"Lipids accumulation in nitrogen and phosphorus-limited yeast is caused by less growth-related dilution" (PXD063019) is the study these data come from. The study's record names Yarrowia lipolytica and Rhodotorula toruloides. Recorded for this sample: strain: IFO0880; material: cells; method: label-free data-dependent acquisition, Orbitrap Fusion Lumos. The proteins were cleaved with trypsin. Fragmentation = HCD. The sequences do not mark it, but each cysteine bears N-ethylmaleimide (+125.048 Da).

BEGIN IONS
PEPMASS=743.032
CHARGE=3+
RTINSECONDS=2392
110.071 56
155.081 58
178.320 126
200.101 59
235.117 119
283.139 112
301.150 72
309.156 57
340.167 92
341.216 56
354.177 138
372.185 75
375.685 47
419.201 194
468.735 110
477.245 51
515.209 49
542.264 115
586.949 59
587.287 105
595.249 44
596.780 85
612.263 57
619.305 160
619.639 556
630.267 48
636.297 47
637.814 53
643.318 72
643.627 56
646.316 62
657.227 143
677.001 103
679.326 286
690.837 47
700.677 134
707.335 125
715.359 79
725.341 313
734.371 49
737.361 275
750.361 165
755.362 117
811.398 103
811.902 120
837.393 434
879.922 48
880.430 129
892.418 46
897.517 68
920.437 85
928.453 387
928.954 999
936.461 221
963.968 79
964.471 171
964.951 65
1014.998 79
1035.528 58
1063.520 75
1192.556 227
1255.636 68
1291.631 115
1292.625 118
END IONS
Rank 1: GAATAPHLESGAEVVSAHD[Dehydrated]GVNR, 0.85
Modifications: dehydration on D19
Molecular formula: C93H147N31O33
Share of listed intensity explained: 52%
Bond coverage: 14 of 22
Neutral mass: 2226.074 Da
Marked peaks: 110.07 [imm. H], 200.10 [b3], 235.12 [PH internal], 283.14 [b4-H2O], 301.15 [b4], 340.17 [y6++], 354.18 [b5-H2O], 372.19 [b5], 375.69 [y7++], 419.20 [y8++], 468.74 [y9++], 477.25 [PHLE internal], 542.26 [y5], 596.78 [b13++], 637.81 [y13-H2O++], 646.32 [b14++], 679.33 [y6], 737.36 [prec-NH3+++], 750.36 [y7], 811.40 [y16++], 811.90 [y16++ M+1], 837.39 [y8], 879.92 [y17++], 920.44 [b20++], 928.45 [y18++], 936.46 [y9], 963.97 [y19++], 964.47 [y19++ M+1], 1035.53 [y10], 1063.52 [b12], 1192.56 [b13], 1291.63 [b14], 1292.63 [y13]